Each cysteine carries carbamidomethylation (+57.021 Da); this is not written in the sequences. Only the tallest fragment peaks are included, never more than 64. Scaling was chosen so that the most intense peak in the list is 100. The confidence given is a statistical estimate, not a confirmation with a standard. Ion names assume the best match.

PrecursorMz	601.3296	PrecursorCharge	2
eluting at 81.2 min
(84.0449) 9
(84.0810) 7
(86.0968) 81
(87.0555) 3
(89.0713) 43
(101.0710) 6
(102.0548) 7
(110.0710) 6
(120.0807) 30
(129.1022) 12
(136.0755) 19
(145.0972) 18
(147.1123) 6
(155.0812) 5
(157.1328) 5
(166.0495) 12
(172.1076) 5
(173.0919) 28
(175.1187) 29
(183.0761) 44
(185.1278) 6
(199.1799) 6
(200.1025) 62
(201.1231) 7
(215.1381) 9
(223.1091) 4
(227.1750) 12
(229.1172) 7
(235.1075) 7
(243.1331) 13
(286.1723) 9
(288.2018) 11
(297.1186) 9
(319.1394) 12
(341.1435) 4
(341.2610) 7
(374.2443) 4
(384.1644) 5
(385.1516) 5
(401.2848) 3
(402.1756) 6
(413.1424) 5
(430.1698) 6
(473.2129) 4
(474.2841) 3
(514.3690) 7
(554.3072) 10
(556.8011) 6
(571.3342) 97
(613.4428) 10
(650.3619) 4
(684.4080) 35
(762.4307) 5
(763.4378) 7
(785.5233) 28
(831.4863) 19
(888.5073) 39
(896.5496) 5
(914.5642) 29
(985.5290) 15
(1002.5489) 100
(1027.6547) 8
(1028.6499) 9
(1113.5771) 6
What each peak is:
m/z 84.04: imm(Q-NH3)
m/z 86.10: imm(L/I)
m/z 87.06: imm(N)
m/z 101.07: imm(Q)
m/z 120.08: imm(F)
m/z 172.11: a2
m/z 175.12: y1
m/z 183.08: b2-NH3
m/z 200.10: b2
m/z 288.20: y2
m/z 297.12: b3-NH3
m/z 319.14: internal-NGF
m/z 474.28: y3
m/z 554.31: y4-NH3
m/z 571.33: y4
m/z 831.49: y6
m/z 888.51: y7
m/z 985.53: y8-NH3
m/z 1002.55: y8
m/z 1113.58: y9-NH3
Best hit: AQNGFLPWLR, very high, 99%
Modified residues: none
Elemental formula: C57H84N16O13
Calculated mass: 1200.6404 Da
Error: +3.6 ppm
Intensity explained: 57%
Backbone bonds with an ion: 7 of 9
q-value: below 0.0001
Organism: Nasonia vitripennis
Residues whose order the peaks leave open: A1-Q2, F5-L6
Probable second peptide in the scan: TAIETAVLLLR, 2+, precursor 600.37. Ions: b2 173.09, y3 401.28, y4 514.37, y5 613.44, y7 785.52, y8 914.56, y9 1027.65

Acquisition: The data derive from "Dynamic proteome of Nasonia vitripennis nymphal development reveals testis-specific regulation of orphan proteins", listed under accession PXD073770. Source species: Nasonia vitripennis. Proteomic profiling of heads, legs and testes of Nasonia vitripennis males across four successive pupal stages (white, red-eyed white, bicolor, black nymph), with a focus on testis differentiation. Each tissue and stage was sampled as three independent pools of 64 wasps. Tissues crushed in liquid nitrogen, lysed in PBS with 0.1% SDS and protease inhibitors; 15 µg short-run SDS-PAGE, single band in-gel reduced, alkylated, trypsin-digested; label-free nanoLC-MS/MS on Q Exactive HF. The protease here was trypsin. For these measurements the instrument was Q Exactive HF.